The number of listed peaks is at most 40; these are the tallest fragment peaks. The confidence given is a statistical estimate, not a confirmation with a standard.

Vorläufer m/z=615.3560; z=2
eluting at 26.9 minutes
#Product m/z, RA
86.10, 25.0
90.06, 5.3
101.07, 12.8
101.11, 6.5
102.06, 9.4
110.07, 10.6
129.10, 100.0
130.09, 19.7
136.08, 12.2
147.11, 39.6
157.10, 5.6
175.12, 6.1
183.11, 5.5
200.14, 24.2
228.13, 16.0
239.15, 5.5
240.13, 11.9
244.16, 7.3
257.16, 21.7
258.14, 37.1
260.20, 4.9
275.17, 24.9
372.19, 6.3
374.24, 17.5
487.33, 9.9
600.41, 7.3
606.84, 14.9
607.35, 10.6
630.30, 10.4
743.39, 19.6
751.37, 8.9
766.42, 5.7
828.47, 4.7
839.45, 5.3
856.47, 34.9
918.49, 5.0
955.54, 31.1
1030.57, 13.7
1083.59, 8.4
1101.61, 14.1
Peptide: KAGC[Carbamidomethyl]NVLLVQK [0.99]
PTMs: carbamidomethylation on C4
Theoretical neutral mass: 1228.6962 Da
Mass error: +1.0 ppm
Intensity explained: 86%
Backbone bonds with an ion: 8 of 10
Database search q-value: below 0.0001
Protein: T-complex protein 1 subunit delta (100118805, A0A7M7G3I7)
Protein positions: 283-293
Species: Nasonia vitripennis
Ions assigned: L/I immonium = 86.10, Q immonium = 101.07, a1 = 101.11, y1-H2O = 129.10, y1-NH3 = 130.09, y1 = 147.11, b2-NH3 = 183.11, b2 = 200.14, VQ internal = 228.13, b3-H2O = 239.15, b3-NH3 = 240.13, b3 = 257.16, y2-NH3 = 258.14, y2 = 275.17, b7 2+ = 372.19, y3 = 374.24, y4 = 487.33, y5 = 600.41, p-NH3 2+ = 606.84, b6 = 630.30, b7 = 743.39, a8 = 828.47, b8-NH3 = 839.45, b8 = 856.47, b9 = 955.54, y9 = 1030.57, b10 = 1083.59, y10 = 1101.61

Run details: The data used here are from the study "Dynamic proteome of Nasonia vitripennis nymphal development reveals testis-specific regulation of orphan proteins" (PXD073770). Sample species: Nasonia vitripennis. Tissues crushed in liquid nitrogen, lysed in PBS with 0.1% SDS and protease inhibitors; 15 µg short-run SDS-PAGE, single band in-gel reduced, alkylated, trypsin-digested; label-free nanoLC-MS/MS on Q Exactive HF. Protease for the digest: trypsin. Spectra were acquired on Q Exactive HF.